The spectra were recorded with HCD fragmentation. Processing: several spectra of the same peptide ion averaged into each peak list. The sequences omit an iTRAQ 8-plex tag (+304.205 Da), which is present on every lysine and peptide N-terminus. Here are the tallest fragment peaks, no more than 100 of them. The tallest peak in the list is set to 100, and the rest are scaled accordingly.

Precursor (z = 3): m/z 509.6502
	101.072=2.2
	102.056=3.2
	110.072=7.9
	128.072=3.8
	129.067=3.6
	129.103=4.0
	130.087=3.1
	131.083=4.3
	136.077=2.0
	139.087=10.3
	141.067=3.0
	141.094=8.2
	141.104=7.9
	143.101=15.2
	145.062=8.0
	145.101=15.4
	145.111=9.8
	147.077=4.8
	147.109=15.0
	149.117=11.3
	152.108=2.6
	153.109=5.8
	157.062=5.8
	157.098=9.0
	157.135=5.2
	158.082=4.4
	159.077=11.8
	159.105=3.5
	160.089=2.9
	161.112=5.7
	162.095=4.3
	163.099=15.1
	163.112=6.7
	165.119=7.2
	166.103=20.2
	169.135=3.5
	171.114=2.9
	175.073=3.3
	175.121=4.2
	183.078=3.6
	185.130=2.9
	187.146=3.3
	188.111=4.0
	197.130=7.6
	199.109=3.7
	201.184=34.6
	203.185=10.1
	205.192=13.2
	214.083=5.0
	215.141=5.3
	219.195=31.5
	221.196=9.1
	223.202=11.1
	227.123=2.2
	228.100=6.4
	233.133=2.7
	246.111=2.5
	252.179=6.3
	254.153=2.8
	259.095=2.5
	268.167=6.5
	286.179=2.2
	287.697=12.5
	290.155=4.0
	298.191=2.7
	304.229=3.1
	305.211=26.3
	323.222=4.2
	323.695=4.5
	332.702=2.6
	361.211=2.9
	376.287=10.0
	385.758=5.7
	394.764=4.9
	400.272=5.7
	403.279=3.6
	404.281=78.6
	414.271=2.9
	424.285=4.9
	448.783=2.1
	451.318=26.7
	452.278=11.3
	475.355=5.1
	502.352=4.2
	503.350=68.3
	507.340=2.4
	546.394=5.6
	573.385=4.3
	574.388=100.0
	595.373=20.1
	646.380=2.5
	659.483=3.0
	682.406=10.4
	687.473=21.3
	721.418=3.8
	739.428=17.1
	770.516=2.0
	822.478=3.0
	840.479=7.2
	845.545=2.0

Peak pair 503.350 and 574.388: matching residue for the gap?
The interval measures 71.038 and matches alanine (A), residue mass 71.037.

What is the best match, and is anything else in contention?
VVALTGSSGK [very strong, 99%]

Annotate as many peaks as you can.
451.318: y1; 595.373: y3; 298.191: y3++; 682.406: y4; 739.428: y5; 840.479: y6; 404.281: b1; 503.350: b2; 574.388: b3; 687.473: b4; 845.545: b6; 332.702: y4-H2O++; 721.418: y5-H2O; 361.211: y5-H2O++; 770.516: b5-H2O; 376.287: a1; 475.355: a2; 546.394: a3; 659.483: a4; 131.083: internal TG-CO; 141.067: internal TG-H2O; 145.062: internal GS; 147.077: internal SS-CO; 157.062: internal SS-H2O; 157.135: internal AL-CO; 159.077: internal TG; 171.114: internal VA; 175.073: internal SS; 185.130: internal AL; 187.146: internal LT-CO; 197.130: internal LT-H2O; 215.141: internal LT; 228.100: internal TGS-H2O; 246.111: internal TGS; 268.167: internal ALT-H2O; 286.179: internal ALT; 305.211: tag ion